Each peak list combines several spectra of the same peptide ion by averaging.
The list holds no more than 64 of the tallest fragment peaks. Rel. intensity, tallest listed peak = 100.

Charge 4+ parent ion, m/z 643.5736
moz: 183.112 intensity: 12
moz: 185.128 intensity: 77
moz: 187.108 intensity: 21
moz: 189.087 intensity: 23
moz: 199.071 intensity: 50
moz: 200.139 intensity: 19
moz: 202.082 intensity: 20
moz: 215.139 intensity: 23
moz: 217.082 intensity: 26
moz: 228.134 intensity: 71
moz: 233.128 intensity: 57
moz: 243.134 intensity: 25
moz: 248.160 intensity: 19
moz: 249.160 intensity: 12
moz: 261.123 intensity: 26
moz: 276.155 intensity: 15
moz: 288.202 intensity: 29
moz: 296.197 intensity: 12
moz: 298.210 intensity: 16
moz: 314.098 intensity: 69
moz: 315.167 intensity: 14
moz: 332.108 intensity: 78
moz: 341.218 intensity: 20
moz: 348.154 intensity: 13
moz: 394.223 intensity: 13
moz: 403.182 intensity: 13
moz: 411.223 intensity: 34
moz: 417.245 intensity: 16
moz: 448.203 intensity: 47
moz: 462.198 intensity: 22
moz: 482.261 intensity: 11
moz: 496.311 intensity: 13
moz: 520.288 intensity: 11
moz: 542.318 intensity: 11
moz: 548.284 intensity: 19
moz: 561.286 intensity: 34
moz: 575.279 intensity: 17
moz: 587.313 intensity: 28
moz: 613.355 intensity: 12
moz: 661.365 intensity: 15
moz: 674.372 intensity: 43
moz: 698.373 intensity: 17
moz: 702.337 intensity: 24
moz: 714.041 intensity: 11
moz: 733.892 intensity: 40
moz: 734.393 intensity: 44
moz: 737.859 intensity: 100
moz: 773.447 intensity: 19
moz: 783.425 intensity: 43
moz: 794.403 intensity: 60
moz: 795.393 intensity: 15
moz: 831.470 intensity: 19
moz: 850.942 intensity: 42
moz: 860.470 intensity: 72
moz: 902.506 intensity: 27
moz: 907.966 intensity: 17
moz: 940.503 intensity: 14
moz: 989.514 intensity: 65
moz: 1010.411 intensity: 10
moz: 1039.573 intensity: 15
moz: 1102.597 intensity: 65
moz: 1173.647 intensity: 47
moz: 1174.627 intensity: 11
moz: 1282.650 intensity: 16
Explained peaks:
- b3, 332.108
- b3-H2O, 314.098
- b2-H2O, 199.071
- y13^2 13C, 734.393
- y14^2, 783.425
- y13^2, 733.892
- y3, 411.223
- y8, 902.506
- b2, 217.082
- a2, 189.087
- y4, 548.284
- y7, 831.470
- y2, 248.160
- y12^2, 698.373
- y11, 1282.650
- y9, 1039.573
- y5, 661.365
- internal PYS, 348.154
- y9^2, 520.288
Candidate sequences:
#1 DTDVPYSN(+0.98)IVALNEHAAVLHYTK [0.99]
Modifications: deamidation on N8 | Calculated mass: 2570.2653 Da | Explained intensity: 31%

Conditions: The biological source of the sample is Escherichia coli. Fragmentation: HCD.